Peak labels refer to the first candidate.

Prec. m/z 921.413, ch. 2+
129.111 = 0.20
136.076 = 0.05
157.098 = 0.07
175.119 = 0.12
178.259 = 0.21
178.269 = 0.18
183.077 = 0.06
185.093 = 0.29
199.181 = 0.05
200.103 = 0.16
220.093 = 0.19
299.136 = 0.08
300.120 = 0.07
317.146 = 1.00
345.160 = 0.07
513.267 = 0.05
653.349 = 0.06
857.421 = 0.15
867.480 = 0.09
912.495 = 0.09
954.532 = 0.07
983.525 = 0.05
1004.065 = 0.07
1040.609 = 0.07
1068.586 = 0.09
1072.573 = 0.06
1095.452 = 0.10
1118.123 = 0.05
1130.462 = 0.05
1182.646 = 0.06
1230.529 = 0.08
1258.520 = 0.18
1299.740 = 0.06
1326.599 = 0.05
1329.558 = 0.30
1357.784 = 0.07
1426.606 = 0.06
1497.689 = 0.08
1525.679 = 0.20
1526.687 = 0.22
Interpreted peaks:
220.093,y2 +SN
317.146,y3 +P
513.267,y5 +PV
200.103,b2 +AQ
1095.452,b9
1258.520,b10 +Y
1329.558,b11 +A
1426.606,b12 +P
1525.679,b13 +V
299.136,y3-H2O
300.120,y3-NH3
183.077,b2-NH3
1230.529,a10
1497.689,a13
157.098,int PS-CO
185.093,int PS
136.076,immonium Y
1526.687,b13 M+1
First choice: AQYTMTFDHYAPVPSN
Est. probability: 90%
PTMs: none; Molecular formula: C83H116N20O26S; Theoretical neutral mass: 1840.8090 Da; Explained intensity: 62%; Backbone bonds with an ion: 7 of 15; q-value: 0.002; Organism: Rhizobium etli; Observed mass: 1840.811 Da; Termini: one end was not made by the enzyme; Residues the ladder does not order: A1-Q2, Y3-H9, S15-N16

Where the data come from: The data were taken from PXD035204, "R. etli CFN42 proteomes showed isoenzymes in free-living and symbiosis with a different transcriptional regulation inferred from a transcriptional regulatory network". The specimen is from Rhizobium etli CFN 42. The sample: strain: CFN42; material: free-living cells; setting: free-living culture; time: 6 h growth; medium: minimal medium with ammonium chloride and succinate. Enzyme used for proteolysis: trypsin. The instrument in this experiment was LTQ; ions were fragmented by HCD.